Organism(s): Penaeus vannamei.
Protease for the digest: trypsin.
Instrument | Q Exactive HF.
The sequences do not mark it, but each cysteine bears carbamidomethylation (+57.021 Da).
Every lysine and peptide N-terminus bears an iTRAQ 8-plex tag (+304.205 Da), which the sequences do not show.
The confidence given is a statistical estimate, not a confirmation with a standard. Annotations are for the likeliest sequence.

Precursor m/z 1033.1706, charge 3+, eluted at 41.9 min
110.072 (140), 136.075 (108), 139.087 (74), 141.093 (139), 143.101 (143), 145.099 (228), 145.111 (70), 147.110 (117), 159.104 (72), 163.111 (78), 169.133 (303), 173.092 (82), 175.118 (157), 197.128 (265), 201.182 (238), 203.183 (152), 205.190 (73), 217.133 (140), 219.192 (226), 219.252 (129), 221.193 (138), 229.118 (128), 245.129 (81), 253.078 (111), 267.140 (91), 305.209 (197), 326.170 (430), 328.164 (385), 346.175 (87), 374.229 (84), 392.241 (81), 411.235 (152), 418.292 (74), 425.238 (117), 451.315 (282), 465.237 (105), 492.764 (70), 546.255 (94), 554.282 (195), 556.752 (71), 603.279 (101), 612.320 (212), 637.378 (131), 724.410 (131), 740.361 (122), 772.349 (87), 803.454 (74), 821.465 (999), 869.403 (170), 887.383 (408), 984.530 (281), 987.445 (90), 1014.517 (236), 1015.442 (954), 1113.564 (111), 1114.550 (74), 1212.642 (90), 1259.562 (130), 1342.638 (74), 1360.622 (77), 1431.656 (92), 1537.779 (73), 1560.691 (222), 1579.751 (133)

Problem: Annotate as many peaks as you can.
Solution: 821.465 [y5], 1015.442 [b6], 326.170 [internal-EPV], 887.383 [b5], 328.164 [internal-PFT-H2O], 169.133 [internal-PV-CO], 451.315 [y1], 984.530 [y6], 197.128 [internal-PV], 1560.691 [b11], 612.320 [b3], 305.209 [intact tag], 554.282 [internal-PVEVE], 411.235 [y5^2], 217.133 [internal-PF-CO], 724.410 [y4], 637.378 [y3], 1259.562 [b8], 229.118 [internal-VE], 425.238 [internal-PVEV], 1113.564 [y7], 136.075 [Y immonium], 546.255 [internal-PFTAE], 1431.656 [b10], 1212.642 [y8], 987.445 [a6], 772.349 [b4], 346.175 [internal-PFT], 173.092 [internal-TA], 392.241 [b1], 245.129 [internal-PF], 1360.622 [b9], 803.454 [y5-H2O], 1537.779 [y11], 492.764 [y6^2]

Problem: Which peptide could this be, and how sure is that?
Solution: SGYCDQPFTAEPVEVEYPSGEK [high, 99%]

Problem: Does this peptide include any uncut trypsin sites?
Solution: Missed sites: 0.

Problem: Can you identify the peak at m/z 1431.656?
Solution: Ion: b10. m/z: 1431.656. Corresponds to the first 10 residues (SGYCDQPFTA), charge 1+.

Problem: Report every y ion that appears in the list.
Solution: y1, y3, y4, y5, y6, y7, y8 and y11.